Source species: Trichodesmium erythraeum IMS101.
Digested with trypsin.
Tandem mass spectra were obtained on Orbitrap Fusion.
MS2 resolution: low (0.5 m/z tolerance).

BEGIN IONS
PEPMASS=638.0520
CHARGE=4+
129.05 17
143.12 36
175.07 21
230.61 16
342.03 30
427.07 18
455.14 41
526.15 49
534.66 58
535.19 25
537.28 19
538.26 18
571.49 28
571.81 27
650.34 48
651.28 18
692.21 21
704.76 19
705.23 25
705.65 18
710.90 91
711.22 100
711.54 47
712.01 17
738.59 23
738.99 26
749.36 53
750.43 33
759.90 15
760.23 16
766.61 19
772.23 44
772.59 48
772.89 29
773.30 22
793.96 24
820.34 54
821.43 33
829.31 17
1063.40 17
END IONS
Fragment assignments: y1 at 175.07 | y18+++ at 760.23 | y19+++ at 793.96 | b19+++ at 749.36 | b10-H2O at 1063.40 | a2 at 143.12 | y3++ or b5++ at 230.61
Top candidate: GITMGFVDLM[+15.9949]REDHVEQDRER (45%); else GITM[+15.9949]GFVDLMREDHVEQDRER (45%)
Positional isomers that this scan does not fully resolve.